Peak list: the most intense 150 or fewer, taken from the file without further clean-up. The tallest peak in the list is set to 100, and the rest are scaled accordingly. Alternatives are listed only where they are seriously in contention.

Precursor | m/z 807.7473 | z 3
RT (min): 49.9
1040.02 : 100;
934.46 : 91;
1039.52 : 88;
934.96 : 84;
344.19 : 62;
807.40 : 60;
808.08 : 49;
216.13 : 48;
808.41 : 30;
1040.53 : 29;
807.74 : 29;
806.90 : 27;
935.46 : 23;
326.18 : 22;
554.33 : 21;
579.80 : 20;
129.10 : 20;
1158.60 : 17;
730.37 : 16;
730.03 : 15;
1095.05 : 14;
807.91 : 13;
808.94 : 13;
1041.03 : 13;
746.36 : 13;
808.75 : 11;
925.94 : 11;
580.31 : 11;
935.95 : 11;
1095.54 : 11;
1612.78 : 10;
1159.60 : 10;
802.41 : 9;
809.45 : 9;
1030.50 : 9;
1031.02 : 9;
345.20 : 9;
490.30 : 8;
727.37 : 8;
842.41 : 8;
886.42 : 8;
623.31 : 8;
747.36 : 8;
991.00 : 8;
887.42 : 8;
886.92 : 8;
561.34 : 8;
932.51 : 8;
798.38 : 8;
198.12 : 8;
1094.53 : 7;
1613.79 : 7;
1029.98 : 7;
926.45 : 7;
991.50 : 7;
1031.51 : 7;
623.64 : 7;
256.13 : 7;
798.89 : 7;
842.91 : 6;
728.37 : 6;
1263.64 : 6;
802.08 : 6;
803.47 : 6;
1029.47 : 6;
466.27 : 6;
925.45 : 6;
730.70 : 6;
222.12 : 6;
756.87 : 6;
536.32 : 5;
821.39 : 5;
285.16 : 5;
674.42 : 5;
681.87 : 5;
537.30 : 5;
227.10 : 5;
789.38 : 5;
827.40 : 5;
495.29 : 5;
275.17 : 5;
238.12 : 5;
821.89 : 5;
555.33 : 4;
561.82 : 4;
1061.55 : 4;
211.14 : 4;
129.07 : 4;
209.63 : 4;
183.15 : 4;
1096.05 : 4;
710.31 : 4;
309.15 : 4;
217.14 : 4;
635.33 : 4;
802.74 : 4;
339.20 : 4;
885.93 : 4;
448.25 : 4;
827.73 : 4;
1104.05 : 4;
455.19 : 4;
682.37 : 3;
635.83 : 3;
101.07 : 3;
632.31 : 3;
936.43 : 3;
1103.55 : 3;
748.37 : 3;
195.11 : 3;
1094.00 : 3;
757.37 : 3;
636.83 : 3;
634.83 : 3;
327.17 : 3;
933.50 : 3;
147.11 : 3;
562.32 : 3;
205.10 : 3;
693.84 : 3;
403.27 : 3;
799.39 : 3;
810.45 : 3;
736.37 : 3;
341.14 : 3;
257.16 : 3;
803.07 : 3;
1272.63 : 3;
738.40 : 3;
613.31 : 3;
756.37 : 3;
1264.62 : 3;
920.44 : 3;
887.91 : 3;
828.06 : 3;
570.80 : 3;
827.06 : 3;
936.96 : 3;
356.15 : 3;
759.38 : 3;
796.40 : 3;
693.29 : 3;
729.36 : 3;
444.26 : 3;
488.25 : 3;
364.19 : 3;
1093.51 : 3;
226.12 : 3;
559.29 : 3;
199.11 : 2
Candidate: SKQPLPSAPENNPEEELASKQK (firm, 99%)
PTMs: none | Calculated monoisotopic mass: 2420.2183 Da | Precursor mass error: +0.7 ppm | Backbone bonds with an ion: 19 of 21 | From protein: Aurora kinase A (AURKA, O14965) | Organism: Homo sapiens | Order not fixed by the main ion series: S1-K2, P9-E10
Ions assigned:
- y19^2+i, 1040.02
- y17^2, 934.46
- y19^2, 1039.52
- y17^2+i, 934.96
- b3, 344.19
- parent^3+i, 808.08
- b2, 216.13
- parent^3+2i, 808.41
- y19^2+2i, 1040.53
- parent^3, 807.74
- y17^2+2i, 935.46
- b3-18, 326.18
- b5, 554.33
- y10^2, 579.80
- y1-18, 129.10
- y10, 1158.60
- y20-17^2, 1095.05
- y19^2+3i, 1041.03
- parent^3+3i, 808.75
- y17-17^2, 925.94
- y10^2+i, 580.31
- y17^2+3i, 935.95
- y14, 1612.78
- y10+i, 1159.60
- parent-17^3+i, 802.41
- y19-17^2, 1031.02
- b3+i, 345.20
- y4, 490.30
- y15^2, 842.41
- b12-18^2, 623.31
- y18^2, 991.00
- y5, 561.34
- y8, 932.51
- y14-17^2, 798.38
- b2-18, 198.12
- y20-18^2, 1094.53
- y14+i, 1613.79
- y17-17^2+i, 926.45
- y18^2+i, 991.50
- y19-17^2+i, 1031.51
- PSA internal, 256.13
- y14-17^2+i, 798.89
- y15^2+i, 842.91
- b12, 1263.64
- parent-17^3, 802.08
- y7, 803.47
- PLPSA internal, 466.27
- y17-18^2, 925.45
- b5-18, 536.32
- y6, 674.42
- b5-17, 537.30
- PE internal, 227.10
- y2, 275.17
- PSA-18 internal, 238.12
- b5+i, 555.33
- y9, 1061.55
- PL internal, 211.14
- PL-28 internal, 183.15
- b2+i, 217.14
- parent-17^3+2i, 802.74
- QPL internal, 339.20
- y16^2, 885.93
- y20^2+i, 1104.05
- PENN internal, 455.19
- immonium Q, 101.07
- b12^2, 632.31
- y20^2, 1103.55
- b3-17, 327.17
- y8+i, 933.50
- y1, 147.11
- y12^2, 693.84
- y3, 403.27
- y14-17^2+2i, 799.39
- b14-18^2, 736.37
- PEN internal, 341.14
- y2-18, 257.16
- parent-17^3+3i, 803.07
- y11, 1272.63
- b7, 738.40
- y10-18^2, 570.80
- PEE internal, 356.15
- QP internal, 226.12
- b2-17, 199.11

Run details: The sample analysed here came from Homo sapiens. Conditions of this sample: material: cultured breast cancer cells; fraction: 01. The proteins were cleaved with trypsin. Peptides were fragmented with HCD.